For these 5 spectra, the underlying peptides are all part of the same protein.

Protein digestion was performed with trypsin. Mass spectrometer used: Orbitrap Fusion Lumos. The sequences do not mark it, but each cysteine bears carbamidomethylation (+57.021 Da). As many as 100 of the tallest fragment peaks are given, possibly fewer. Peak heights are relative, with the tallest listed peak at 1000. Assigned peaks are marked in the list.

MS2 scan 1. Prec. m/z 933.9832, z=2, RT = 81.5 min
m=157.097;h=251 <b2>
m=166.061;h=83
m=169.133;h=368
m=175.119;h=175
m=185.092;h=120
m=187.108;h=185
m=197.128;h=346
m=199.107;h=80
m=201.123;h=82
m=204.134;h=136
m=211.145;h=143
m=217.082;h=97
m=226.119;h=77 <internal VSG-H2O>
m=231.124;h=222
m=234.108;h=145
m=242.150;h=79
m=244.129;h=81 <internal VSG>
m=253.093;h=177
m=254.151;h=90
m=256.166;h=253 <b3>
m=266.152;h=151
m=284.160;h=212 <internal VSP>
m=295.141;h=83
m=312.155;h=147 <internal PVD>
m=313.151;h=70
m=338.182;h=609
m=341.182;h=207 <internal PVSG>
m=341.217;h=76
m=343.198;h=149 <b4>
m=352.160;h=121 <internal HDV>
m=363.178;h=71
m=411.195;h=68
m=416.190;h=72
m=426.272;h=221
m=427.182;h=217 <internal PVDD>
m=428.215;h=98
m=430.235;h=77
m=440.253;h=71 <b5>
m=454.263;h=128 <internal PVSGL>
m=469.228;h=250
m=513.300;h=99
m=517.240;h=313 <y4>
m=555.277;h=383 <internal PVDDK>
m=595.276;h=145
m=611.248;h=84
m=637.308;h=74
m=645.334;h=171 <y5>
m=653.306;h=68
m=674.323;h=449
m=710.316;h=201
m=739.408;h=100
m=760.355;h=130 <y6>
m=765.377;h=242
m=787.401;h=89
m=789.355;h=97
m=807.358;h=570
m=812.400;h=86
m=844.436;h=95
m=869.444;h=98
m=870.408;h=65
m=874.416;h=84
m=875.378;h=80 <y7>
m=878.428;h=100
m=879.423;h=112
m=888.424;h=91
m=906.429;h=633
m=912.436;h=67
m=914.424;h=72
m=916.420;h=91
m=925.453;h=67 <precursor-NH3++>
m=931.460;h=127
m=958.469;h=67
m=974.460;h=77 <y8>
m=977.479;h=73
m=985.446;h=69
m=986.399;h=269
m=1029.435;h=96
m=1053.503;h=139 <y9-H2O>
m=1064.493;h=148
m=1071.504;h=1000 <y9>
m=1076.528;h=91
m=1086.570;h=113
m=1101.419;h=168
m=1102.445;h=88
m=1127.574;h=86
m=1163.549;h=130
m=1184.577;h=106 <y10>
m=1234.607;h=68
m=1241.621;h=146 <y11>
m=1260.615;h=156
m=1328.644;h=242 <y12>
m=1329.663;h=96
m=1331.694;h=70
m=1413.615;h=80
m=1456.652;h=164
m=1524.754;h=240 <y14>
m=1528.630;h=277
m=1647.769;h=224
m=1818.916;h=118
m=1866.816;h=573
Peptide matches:
- GVVSPVSGLPVDDKHDVF	99%

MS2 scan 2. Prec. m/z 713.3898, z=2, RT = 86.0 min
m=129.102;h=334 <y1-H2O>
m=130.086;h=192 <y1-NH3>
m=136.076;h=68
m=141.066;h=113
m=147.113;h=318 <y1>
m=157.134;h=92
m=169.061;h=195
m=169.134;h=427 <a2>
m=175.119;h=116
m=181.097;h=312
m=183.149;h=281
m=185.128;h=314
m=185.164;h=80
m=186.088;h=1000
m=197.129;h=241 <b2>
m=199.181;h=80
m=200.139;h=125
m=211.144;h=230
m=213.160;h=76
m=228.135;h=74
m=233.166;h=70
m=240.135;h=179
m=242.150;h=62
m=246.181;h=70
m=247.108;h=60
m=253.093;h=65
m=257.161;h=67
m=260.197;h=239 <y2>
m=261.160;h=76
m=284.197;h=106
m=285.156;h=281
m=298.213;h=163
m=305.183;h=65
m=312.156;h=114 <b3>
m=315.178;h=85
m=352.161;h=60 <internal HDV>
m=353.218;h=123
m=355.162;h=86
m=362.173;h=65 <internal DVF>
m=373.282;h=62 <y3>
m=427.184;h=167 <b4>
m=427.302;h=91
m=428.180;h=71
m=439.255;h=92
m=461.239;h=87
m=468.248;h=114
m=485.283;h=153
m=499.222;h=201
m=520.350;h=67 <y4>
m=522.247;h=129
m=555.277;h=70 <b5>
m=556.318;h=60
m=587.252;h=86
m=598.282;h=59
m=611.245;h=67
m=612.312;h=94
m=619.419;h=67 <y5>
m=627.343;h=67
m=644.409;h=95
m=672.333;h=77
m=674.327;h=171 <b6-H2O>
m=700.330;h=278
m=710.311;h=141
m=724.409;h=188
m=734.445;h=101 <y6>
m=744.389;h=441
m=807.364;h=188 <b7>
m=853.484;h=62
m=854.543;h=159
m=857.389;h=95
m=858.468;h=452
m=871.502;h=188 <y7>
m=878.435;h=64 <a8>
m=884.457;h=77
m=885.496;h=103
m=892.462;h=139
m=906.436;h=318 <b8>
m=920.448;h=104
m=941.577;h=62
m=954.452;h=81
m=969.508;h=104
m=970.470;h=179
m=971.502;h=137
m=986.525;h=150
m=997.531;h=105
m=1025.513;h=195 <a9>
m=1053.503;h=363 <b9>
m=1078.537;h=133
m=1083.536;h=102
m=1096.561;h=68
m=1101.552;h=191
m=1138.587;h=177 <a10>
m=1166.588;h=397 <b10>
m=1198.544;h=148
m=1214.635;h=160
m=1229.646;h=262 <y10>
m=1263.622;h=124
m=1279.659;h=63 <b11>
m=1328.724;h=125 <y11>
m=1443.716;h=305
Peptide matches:
- PVDDKHDVFLLK	99%

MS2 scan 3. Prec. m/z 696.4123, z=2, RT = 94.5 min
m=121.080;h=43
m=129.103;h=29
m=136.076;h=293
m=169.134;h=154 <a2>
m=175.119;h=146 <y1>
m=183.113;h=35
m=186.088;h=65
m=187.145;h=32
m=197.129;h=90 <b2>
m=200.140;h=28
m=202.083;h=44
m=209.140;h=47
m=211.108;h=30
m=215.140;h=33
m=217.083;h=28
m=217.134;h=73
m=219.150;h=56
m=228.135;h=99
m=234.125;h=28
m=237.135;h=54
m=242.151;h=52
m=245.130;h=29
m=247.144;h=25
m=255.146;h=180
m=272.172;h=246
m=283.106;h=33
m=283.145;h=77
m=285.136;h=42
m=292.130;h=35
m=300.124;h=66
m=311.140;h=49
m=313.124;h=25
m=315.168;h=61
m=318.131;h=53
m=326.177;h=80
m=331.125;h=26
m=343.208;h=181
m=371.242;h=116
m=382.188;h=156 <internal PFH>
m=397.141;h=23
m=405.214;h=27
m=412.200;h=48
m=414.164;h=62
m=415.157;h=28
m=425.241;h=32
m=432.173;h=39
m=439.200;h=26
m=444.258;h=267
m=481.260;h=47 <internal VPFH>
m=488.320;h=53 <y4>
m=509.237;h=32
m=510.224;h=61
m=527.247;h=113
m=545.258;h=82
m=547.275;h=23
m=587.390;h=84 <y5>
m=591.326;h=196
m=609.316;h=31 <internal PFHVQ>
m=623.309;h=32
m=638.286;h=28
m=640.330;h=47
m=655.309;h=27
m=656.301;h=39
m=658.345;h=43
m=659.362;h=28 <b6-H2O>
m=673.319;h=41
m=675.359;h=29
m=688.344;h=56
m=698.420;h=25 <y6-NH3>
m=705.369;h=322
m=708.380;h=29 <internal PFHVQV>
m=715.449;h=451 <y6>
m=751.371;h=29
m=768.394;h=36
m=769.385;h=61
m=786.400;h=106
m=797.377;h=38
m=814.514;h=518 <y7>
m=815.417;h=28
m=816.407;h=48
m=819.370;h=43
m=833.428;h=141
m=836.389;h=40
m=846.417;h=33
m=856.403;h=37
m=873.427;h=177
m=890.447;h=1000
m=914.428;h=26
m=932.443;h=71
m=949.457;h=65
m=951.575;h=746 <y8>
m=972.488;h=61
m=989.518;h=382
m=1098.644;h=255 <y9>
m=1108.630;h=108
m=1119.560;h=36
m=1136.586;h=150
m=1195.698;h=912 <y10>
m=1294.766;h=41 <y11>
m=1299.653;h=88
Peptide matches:
- PVPFHVQVTVIR	99%

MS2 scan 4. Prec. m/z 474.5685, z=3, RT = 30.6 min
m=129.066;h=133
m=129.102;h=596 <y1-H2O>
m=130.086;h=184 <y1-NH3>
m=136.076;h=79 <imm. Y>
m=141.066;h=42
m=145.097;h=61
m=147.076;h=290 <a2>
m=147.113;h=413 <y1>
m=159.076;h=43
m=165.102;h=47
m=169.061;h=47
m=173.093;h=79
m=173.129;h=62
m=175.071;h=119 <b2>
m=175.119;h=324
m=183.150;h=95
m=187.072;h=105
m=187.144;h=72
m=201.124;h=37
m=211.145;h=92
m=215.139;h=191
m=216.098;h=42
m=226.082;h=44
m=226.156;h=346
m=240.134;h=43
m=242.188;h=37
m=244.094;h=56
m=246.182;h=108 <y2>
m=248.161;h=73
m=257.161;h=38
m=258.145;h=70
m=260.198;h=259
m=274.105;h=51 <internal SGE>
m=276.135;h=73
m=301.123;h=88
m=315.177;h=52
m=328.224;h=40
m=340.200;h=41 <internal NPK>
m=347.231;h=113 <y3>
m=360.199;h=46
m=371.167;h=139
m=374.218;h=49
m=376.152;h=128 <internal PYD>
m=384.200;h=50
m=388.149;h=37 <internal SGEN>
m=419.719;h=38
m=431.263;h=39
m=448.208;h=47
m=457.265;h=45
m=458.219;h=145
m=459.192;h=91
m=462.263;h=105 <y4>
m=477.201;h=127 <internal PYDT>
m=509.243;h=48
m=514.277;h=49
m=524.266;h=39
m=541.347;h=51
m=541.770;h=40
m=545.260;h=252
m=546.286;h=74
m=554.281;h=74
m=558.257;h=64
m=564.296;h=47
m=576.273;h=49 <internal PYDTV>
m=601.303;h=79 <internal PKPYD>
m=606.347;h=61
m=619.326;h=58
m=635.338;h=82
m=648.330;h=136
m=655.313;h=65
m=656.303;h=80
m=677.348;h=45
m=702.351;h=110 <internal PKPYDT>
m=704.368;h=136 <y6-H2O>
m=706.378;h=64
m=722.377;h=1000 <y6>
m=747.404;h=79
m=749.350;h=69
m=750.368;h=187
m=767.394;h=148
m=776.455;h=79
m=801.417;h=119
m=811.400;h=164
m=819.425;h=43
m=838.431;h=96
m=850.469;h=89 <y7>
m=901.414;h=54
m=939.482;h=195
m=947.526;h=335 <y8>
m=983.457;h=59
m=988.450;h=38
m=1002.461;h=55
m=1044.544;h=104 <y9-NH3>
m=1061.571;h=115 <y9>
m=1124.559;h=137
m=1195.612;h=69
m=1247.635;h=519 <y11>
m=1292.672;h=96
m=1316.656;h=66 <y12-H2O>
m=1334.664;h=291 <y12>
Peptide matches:
- SSGENPKPYDTVK	99%

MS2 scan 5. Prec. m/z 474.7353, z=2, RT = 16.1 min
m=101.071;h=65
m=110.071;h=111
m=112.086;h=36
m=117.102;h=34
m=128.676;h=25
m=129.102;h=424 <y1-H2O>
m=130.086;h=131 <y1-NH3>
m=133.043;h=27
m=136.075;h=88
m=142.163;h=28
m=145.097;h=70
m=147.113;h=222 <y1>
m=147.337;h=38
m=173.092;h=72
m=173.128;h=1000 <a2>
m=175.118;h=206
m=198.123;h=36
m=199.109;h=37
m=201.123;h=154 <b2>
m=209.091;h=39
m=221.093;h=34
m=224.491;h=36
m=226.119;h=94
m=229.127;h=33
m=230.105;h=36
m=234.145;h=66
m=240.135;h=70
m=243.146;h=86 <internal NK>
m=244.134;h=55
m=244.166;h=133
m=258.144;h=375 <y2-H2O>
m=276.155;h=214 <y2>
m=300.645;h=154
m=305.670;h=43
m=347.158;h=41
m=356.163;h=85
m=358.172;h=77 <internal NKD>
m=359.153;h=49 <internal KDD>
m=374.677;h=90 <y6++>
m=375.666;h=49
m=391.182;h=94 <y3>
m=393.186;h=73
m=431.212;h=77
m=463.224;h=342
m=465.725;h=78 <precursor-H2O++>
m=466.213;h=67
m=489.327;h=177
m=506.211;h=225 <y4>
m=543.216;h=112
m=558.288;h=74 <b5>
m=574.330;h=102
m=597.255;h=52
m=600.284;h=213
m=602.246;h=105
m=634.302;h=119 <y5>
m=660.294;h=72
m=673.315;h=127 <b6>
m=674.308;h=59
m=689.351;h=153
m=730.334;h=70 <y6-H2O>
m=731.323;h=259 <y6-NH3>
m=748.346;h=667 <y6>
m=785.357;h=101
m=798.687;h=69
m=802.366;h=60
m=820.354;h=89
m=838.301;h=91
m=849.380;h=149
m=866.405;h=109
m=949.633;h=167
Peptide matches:
- SLNKDDEK	99%

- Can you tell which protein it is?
  Uncharacterized protein (g.18179, A0A1B6FYU9, Cuerna arida).

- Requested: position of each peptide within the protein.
  PVPFHVQVTVIR (101-112), SLNKDDEK (192-199), SSGENPKPYDTVK (214-226), GVVSPVSGLPVDDKHDVF (440-457), PVDDKHDVFLLK (449-460).

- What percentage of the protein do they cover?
  Coverage = 54/527 residues = 10%.